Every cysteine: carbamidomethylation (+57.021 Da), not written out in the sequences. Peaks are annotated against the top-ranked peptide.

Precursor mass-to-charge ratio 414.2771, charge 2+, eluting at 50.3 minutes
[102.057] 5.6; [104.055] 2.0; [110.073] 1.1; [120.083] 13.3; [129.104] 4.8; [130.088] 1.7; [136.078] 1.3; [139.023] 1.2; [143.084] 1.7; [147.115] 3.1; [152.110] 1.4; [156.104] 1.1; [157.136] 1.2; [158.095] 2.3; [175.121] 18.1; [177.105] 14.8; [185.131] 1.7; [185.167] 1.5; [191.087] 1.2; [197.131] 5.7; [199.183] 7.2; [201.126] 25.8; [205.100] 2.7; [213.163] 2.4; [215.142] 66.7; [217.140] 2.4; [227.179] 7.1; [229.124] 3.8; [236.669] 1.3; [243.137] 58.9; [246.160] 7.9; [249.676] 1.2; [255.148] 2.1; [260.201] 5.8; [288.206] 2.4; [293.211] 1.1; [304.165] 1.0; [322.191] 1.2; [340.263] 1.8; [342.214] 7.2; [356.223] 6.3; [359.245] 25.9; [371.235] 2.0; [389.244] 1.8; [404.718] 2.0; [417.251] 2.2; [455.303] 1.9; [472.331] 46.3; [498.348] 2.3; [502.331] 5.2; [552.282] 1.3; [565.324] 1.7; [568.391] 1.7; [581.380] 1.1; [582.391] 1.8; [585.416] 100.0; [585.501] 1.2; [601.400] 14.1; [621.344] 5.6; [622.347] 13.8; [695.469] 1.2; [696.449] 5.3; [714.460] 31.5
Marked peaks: 175.121 (y1 +R), 246.160 (y2 +A), 359.245 (y3 +L), 472.331 (y4 +L), 236.669 (y4++), 585.416 (y5 +I), 293.211 (y5++), 714.460 (y6 +E), 243.137 (b2 +LE), 356.223 (b3 +I), 582.391 (b5 +LL), 158.095 (y1-NH3), 455.303 (y4-NH3), 568.391 (y5-NH3), 696.449 (y6-H2O), 215.142 (a2), 157.136 (internal LA-CO), 185.131 (internal LA), 199.183 (internal IL-CO), 227.179 (internal IL), 340.263 (internal ILL), 102.057 (imm E)
Putative IDs:
1. LEILLAR (confidence 99%)
Modified residues: none
Chemical formula: C38H70N10O10
Calculated monoisotopic mass: 826.5276 Da
Precursor error: +14.5 ppm
Explained intensity: 70%
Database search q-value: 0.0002
Precursor neutral mass: 826.540 Da
Order not fixed by the main ion series: none

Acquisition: Sample details: material: bacterial cells; medium: meat simulation medium; time: exponential growth phase. Peptides were produced with trypsin as the protease. Instrument used: Q Exactive HF-X. Fragmentation used: HCD.